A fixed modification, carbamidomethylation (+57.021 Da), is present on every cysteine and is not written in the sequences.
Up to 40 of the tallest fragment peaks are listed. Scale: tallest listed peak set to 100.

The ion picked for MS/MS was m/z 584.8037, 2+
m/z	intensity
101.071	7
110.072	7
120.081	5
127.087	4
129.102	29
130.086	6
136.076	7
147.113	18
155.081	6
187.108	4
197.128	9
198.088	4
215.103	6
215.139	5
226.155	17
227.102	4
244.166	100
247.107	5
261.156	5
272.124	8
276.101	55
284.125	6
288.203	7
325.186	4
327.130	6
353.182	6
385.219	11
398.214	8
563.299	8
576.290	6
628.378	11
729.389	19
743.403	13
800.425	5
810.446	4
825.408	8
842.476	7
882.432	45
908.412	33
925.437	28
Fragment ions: 147.113 = y(1) +K; 244.166 = y(2) +P; 628.378 = y(5) +IRD; 743.403 = y(6) +D; 842.476 = y(7) +V; 198.088 = b(2) +[+43.0058]-GP; 327.130 = b(3) +E; 925.437 = b(8); 129.102 = y(1)-H2O; 130.086 = y(1)-NH3; 226.155 = y(2)-H2O; 908.412 = b(8)-NH3; 576.290 = p-NH3++; 187.108 = int(VD-CO); 215.103 = int(VD); 227.102 = int(PE); 385.219 = int(DIR)
Best match: [+43.0058]-GPEVDIRDPK
Match probability: 0.99
Molecular formula: C49H81N15O18; Calculated mass: 1167.5884 Da; Matched intensity: 55%; From protein: Neuroblast differentiation-associated protein AHNAK (AHNAK, Q09666); Taxon: Homo sapiens; Observed mass: 1167.593 Da; Stretches of unproven order: G1-P2, I6-D8

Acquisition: The sample was taken from Homo sapiens. Recorded for this sample: material: cell line; strain: KURAMOCHI. Enzymatic digestion was performed using trypsin. Fragmentation was done with HCD.